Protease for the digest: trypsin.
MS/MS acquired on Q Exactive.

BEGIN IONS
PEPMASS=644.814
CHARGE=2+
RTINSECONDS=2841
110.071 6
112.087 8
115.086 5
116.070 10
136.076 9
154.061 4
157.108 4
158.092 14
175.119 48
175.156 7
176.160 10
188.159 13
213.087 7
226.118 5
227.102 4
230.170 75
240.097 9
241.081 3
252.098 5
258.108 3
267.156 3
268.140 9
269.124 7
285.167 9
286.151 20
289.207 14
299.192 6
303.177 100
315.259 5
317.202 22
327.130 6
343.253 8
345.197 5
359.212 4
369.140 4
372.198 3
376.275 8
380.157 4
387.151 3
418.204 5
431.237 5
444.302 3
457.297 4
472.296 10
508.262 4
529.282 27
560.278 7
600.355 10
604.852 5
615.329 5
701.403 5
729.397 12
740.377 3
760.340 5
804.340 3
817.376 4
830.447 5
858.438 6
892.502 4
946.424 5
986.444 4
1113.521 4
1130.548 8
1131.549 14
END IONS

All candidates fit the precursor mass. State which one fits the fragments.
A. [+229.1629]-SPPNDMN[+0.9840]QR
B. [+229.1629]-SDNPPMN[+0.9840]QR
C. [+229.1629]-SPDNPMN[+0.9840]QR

Answer: C

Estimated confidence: confident
Assigned peaks: 175.119: y1 +R, 303.177: y2 +Q, 418.204: y3 +N[+0.9840], 760.340: y6 +NPM, 317.202: b1 +[+229.1629]-S, 529.282: b3 +PD, 740.377: b5 +NP, 986.444: b7 +MN[+0.9840], 157.108: y1-H2O, 158.092: y1-NH3, 285.167: y2-H2O, 286.151: y2-NH3, 289.207: a1, 213.087: PD internal, 327.130: PDN internal, 112.087: imm R-NH3, 230.170: whole tag